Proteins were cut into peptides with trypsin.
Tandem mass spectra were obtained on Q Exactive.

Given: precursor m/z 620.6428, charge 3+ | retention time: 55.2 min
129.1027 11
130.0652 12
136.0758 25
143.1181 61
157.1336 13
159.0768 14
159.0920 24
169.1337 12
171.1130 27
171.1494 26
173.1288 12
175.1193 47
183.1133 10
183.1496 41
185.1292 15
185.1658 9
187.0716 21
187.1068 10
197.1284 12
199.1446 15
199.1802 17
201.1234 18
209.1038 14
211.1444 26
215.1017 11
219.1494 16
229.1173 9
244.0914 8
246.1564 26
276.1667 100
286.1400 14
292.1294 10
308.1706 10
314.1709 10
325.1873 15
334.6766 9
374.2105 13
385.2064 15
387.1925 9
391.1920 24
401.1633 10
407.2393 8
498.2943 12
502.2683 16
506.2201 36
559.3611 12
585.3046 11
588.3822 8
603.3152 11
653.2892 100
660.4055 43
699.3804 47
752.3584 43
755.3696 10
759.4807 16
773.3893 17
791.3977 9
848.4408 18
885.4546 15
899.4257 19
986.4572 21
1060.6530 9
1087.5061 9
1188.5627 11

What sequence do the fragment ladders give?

The precursor is at m/z 620.6428, its charge is 3+, and its neutral mass is 1858.907 Da.

For the y series, read from the C-terminus and start from water plus a proton (19.018):
y1 175.1193: +156.1015 = R
y2 276.1667: +101.0474 = T
y3 391.1920: +115.0253 = D
y4 506.2201: +115.0281 = D
y5 653.2892: +147.0691 = F
y6 752.3584: +99.0692 = V
y7 899.4257: +147.0673 = F
y8 986.4572: +87.0315 = S
y9 1087.5061: +101.0489 = T
y10 1188.5627: +101.0566 = T
The gap from the last y ion to the whole peptide (MH+) is 671.35, which corresponds to an unread stretch

Combined: <gap 671.35>TTSFVFDDTR. These steps give only the mass of each gap.

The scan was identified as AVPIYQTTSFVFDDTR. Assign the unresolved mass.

671.35 = AVPIYQ (calculated 671.364)
Whole peptide: calculated 1858.910 Da, measured 1858.907.

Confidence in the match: firm, 99%
Ions assigned: 136.0758 [immonium Y] | 143.1181 [a2] | 169.1337 [int. VP-CO] | 171.1130 [b2] | 175.1193 [y1] | 183.1496 [int. PI-CO] | 197.1284 [int. VP] | 211.1444 [int. PI] | 276.1667 [y2] | 292.1294 [int. YQ] | 374.2105 [int. PIY] | 391.1920 [y3] | 502.2683 [int. PIYQ] | 506.2201 [y4] | 603.3152 [int. PIYQT] | 653.2892 [y5] | 752.3584 [y6] | 899.4257 [y7] | 986.4572 [y8] | 1087.5061 [y9] | 1188.5627 [y10]